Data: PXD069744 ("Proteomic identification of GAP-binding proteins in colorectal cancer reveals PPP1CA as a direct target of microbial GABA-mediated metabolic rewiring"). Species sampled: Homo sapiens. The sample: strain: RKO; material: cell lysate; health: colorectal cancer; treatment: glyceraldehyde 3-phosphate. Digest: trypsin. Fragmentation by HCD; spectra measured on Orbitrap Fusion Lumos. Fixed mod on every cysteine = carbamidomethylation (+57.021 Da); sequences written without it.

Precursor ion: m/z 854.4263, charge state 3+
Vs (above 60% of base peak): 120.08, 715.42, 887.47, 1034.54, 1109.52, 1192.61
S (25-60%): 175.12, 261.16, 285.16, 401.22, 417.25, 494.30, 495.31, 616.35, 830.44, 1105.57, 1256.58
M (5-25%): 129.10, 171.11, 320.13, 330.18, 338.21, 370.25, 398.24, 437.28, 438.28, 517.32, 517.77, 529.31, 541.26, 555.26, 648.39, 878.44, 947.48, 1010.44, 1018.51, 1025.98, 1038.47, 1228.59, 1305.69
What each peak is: 887.47 (y8), 120.08 (imm. F), 1192.61 (y11), 1109.52 (b10), 1034.54 (y9), 715.42 (y6), 616.35 (y5), 401.22 (y3), 1105.57 (y10), 1256.58 (b11), 494.30 (b5-NH3), 285.16 (b3), 175.12 (y1), 830.44 (y7), 1038.47 (b9), 1305.69 (y12), 517.77 (y9²⁺), 370.25 (a4), 529.31 (y4), 1025.98 (y18²⁺), 398.24 (b4), 171.11 (b2), 320.13 (FGD internal), 648.39 (b6), 878.44 (b8), 1228.59 (a11), 555.26 (b10²⁺)
Candidate peptides:
#1 VANILHDDCAFLSAFGDVSKPER: 99%
Modifications: only the fixed ones; Mass error: +7.4 ppm; Cleavages seen: 19 of 22; Organism: Homo sapiens